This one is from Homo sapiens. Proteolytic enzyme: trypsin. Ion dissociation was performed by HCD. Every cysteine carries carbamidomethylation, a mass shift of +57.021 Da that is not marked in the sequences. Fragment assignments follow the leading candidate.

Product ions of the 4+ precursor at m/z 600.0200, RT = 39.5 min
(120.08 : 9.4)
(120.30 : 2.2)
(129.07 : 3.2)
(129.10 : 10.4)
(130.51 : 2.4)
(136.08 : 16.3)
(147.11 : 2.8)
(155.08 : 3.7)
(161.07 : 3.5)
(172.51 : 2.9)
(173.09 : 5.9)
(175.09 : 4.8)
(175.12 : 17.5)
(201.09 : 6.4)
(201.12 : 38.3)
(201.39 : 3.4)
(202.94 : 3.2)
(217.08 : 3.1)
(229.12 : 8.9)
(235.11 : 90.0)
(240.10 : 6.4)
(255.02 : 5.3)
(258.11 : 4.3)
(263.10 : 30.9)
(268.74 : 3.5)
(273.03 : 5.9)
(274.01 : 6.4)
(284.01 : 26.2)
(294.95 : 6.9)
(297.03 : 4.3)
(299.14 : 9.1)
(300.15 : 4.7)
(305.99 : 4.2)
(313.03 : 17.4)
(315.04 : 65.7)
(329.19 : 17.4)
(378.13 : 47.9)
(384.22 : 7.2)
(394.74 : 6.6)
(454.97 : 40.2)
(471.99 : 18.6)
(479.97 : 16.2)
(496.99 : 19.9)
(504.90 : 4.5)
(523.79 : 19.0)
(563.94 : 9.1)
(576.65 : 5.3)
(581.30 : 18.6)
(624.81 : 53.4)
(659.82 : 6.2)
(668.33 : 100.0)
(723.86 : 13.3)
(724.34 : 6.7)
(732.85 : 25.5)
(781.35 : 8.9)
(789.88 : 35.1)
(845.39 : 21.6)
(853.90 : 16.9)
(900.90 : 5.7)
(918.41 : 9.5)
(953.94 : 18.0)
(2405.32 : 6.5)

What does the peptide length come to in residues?
It has 20 residues.

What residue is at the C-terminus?
Arginine, written R.

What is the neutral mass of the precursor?
2396.051 Da. Working: subtract the proton mass 1.00728 from the m/z, then multiply by 4.

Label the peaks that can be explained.
imm(F) 120.08
int AE-CO 173.09
y1 175.12
int AE 201.09
int SL 201.12
int DI 229.12
a2 235.11
int EQ-H2O 240.10
int EQ 258.11
b2 263.10
int DIA 300.15
b3 378.13
y6++ 394.74
y8++ 523.79
y9++ 581.30
y10++ 624.81
y11-NH3++ 659.82
y11++ 668.33
y12-NH3++ 724.34
y12++ 732.85
y13-NH3++ 781.35
y13++ 789.88
y14-NH3++ 845.39
y14++ 853.90
y15++ 918.41
y16++ 953.94

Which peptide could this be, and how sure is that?
DFDIAEQNESSDEESLRKER [good, 90%]

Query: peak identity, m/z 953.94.
That peak, m/z 953.94, is y16++: the last 16 residues (AEQNESSDEESLRKER), charge 2+.

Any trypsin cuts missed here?
2, on the C-terminal side of R17 and K18.